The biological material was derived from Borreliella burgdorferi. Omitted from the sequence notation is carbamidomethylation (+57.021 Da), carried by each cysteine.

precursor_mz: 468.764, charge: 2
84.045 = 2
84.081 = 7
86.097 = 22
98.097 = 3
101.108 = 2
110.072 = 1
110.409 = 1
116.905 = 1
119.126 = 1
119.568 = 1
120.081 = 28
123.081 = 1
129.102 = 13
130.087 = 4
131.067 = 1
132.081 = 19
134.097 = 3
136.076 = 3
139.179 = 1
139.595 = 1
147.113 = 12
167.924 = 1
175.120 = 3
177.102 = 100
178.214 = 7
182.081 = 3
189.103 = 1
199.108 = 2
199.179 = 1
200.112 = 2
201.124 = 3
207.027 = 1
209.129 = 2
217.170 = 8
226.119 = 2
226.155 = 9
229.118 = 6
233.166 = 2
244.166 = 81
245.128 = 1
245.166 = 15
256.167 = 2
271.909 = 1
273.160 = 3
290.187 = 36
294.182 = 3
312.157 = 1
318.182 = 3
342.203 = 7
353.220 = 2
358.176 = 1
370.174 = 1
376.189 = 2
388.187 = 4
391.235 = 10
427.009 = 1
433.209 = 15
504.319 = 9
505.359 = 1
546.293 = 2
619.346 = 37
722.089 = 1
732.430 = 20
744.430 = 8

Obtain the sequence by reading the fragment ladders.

The uncharged mass of the precursor at m/z 468.764 (2+) is 935.513 Da.

y series from the C-terminal end, starting value H2O + H+ (19.018):
y1 147.113: +128.095 = K
y2 294.182: +147.069 = F
y3 391.235: +97.053 = P
y4 504.319: +113.084 = L/I
y5 619.346: +115.027 = perhaps D
y6 732.430: +113.084 = L/I
Difference between MH+ and the last y ion: 204.09 = possibly F + G (order not shown)

b series read N-terminus first; origin at a proton (1.007):
b 318.182: +317.175 = unidentified residues
b 433.209: +115.027 = perhaps D
b 546.293: +113.084 = L/I
From the final b ion to the full peptide (MH+, water subtracted): 372.22 = unidentified residues

Sequence with mass gaps: [gap 204.09]L[gap 115.027]LPFK. Mass does not tell L from I, so L stands for either.

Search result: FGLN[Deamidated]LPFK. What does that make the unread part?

FG weighs 204.090, for the gap of 204.09.
N[Deamidated] weighs 115.027, for the gap of 115.027.
Its calculated mass is 935.512 Da, and the precursor gives 935.513.

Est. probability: 0.99
Peak labels:
147.113	y1
294.182	y2
391.235	y3
504.319	y4
619.346	y5
732.430	y6
318.182	b3
433.209	b4
546.293	b5
129.102	y1-H2O
130.087	y1-NH3
177.102	a2
290.187	a3
201.124	LN[Deamidated]-CO internal
229.118	LN[Deamidated] internal
245.128	PF internal
342.203	LN[Deamidated]L internal
84.081	imm K-NH3
86.097	imm L/I
101.108	imm K
120.081	imm F